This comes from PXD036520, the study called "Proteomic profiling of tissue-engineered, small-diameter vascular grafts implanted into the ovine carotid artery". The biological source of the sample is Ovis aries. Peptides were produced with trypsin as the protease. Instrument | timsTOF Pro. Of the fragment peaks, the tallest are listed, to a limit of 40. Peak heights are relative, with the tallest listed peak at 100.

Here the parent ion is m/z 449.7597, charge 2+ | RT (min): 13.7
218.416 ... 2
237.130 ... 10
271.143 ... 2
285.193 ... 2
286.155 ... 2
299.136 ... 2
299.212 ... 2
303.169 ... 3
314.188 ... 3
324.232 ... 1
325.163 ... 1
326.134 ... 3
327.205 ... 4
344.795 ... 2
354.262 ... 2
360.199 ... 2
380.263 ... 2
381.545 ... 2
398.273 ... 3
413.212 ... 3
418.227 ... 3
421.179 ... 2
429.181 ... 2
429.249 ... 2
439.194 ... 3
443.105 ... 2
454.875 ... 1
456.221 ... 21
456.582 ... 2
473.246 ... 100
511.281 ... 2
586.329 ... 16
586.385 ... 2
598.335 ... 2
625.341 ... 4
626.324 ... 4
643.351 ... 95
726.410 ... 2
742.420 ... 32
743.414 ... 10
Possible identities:
* RVGQSPVR [medium]
Assigned peaks: y6 = 643.351, y7 = 742.420, y5 = 586.329, b6 = 625.341, y6-NH3 = 626.324